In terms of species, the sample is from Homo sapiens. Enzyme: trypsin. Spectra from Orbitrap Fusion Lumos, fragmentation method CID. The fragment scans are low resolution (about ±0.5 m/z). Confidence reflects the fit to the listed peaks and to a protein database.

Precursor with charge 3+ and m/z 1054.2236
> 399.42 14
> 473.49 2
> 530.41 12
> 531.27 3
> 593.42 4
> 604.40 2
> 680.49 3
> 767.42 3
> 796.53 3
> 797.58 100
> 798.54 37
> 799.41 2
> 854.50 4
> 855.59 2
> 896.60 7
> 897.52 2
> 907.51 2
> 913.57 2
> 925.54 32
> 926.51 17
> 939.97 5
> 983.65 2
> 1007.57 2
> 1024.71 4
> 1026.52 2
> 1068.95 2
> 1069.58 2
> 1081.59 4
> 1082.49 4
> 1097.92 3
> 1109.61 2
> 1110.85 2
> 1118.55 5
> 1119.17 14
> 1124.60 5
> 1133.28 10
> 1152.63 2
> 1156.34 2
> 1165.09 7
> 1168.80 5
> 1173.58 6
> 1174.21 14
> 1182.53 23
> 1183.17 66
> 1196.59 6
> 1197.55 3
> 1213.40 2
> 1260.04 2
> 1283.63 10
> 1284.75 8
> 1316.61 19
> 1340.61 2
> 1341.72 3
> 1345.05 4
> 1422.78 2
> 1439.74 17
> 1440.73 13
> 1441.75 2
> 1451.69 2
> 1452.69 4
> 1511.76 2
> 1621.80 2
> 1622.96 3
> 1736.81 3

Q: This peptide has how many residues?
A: Length: 29 residues.

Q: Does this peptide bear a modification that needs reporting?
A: Yes, modified as follows: a TMT 6/10/11-plex tag on the N-terminus and a TMT 6/10/11-plex tag on K29.

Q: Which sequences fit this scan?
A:
1. [TMT6plex]-SYLSSSAPSSSPAGLDGSQQGAVPGLGPK[TMT6plex] (0.99)

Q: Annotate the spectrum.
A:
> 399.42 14 y6++
> 473.49 2 y2
> 530.41 12 y3
> 531.27 3 y3 isotope
> 593.42 4 b3
> 604.40 2 ?
> 680.49 3 b4
> 767.42 3 b5
> 796.53 3 ?
> 797.58 100 y6
> 798.54 37 y6 isotope
> 799.41 2 ?
> 854.50 4 b6
> 855.59 2 ?
> 896.60 7 y7
> 897.52 2 ?
> 907.51 2 ?
> 913.57 2 ?
> 925.54 32 b7
> 926.51 17 b7 isotope
> 939.97 5 ?
> 983.65 2 ?
> 1007.57 2 ?
> 1024.71 4 y9
> 1026.52 2 ?
> 1068.95 2 ?
> 1069.58 2 ?
> 1081.59 4 a9
> 1082.49 4 ?
> 1097.92 3 ?
> 1109.61 2 b9
> 1110.85 2 ?
> 1118.55 5 y22++
> 1119.17 14 ?
> 1124.60 5 ?
> 1133.28 10 b22++
> 1152.63 2 ?
> 1156.34 2 ?
> 1165.09 7 ?
> 1168.80 5 ?
> 1173.58 6 ?
> 1174.21 14 ?
> 1182.53 23 b23++
> 1183.17 66 ?
> 1196.59 6 b10
> 1197.55 3 b10 isotope
> 1213.40 2 ?
> 1260.04 2 ?
> 1283.63 10 b11
> 1284.75 8 ?
> 1316.61 19 b26++
> 1340.61 2 ?
> 1341.72 3 ?
> 1345.05 4 ?
> 1422.78 2 ?
> 1439.74 17 ?
> 1440.73 13 ?
> 1441.75 2 ?
> 1451.69 2 ?
> 1452.69 4 ?
> 1511.76 2 ?
> 1621.80 2 b15
> 1622.96 3 ?
> 1736.81 3 b16

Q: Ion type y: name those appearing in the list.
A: y2, y3, y6, y7, y9 and y22.

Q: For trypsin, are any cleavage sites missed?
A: Zero.

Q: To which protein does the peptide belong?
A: LIM domain-containing protein 1 (LIMD1, Q9UGP4), residues 343 to 371.

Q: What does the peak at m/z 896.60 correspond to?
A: m/z 896.60 is y7: the last 7 residues (VPGLGPK), charge 1+.